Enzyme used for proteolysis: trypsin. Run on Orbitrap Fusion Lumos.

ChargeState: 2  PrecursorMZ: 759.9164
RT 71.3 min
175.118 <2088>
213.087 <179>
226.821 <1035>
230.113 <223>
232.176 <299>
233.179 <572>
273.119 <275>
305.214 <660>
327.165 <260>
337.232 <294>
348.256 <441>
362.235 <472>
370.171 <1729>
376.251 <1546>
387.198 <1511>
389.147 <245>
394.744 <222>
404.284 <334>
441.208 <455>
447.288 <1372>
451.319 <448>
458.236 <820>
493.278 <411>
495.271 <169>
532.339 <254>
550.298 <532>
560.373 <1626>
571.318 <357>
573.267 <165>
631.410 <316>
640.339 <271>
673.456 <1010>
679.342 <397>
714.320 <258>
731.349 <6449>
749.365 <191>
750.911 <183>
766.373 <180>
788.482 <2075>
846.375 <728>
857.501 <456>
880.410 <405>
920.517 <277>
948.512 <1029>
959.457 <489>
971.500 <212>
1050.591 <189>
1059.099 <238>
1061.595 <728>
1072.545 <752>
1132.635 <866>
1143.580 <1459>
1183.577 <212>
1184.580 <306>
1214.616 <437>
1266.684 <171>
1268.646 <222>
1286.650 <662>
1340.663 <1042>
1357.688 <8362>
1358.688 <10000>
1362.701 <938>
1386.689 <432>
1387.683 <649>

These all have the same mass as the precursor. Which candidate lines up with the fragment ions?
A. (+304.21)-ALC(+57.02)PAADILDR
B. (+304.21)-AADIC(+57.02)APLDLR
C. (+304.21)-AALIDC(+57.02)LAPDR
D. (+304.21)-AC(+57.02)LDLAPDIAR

The answer is C.

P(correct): 0.99
Peak assignments:
175.12 → y1
387.20 → y3
458.24 → y4
571.32 → y5
731.35 → y6
846.38 → y7
959.46 → y8
1072.55 → y9
1143.58 → y10
376.25 → b1
447.29 → b2
560.37 → b3
673.46 → b4
788.48 → b5
948.51 → b6
1061.60 → b7
1132.64 → b8
273.12 → y2-17
370.17 → y3-17
441.21 → y4-17
714.32 → y6-17
348.26 → a1
920.52 → a6
750.91 → precursor-18^2+
213.09 → int PD
389.15 → int IDC(+57.02)
305.21 → tag ion